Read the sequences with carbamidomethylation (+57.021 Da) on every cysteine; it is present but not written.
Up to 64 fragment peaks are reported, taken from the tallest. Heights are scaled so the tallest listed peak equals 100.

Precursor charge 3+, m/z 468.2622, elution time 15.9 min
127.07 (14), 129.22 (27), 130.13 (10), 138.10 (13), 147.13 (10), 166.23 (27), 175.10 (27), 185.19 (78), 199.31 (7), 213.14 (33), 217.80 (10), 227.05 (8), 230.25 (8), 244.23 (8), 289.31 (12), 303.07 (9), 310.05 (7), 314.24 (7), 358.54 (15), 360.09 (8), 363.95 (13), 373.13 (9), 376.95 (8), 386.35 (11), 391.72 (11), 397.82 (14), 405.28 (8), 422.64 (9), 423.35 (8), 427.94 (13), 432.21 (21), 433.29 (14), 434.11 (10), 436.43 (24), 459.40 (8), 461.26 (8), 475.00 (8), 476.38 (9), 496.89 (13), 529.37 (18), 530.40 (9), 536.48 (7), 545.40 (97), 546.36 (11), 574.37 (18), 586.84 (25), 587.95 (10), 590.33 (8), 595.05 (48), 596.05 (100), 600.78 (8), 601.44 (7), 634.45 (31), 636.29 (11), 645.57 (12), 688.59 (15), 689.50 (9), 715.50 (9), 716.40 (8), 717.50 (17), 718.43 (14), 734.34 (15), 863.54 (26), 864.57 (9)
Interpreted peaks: 175.10 [y1 +R]; 303.07 [y2 +K]; 217.80 [y3 2+ +M]; 634.45 [y5 +AE]; 863.54 [y7 +TK]; 432.21 [y7 2+]; 496.89 [y8 2+ +E]; 545.40 [y9 2+ +P]; 596.05 [y10 2+ +T]; 397.82 [y10 3+]; 645.57 [y11 2+ +V]; 213.14 [b2 +IV]; 314.24 [b3 +T]; 423.35 [y7-H2O 2+]; 536.48 [y9-H2O 2+]; 185.19 [a2]; 864.57 [y7 isotope]
Proposed sequence: IVTPETKAEMKR
ID confidence: firm
Modified residues: none
Calculated monoisotopic mass: 1401.7650 Da
Mass error: -0.2 ppm
Explained intensity: 46%
Cleavages seen: 9 of 11
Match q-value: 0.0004
From protein: Ketol-acid reductoisomerase (NADP(+)) (ilvC, A9VZF3)
Taxon: Methylorubrum extorquens
Observed mass: 1401.765 Da

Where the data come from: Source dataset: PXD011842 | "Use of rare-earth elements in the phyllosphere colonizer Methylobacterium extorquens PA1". Species: Methylorubrum extorquens PA1. Sample conditions: strain: PA1; material: bacterial cells. Peptides were generated by digestion with trypsin. Which instrument and fragmentation? Orbitrap Fusion and HCD. MS2 resolution: low (0.5 m/z tolerance).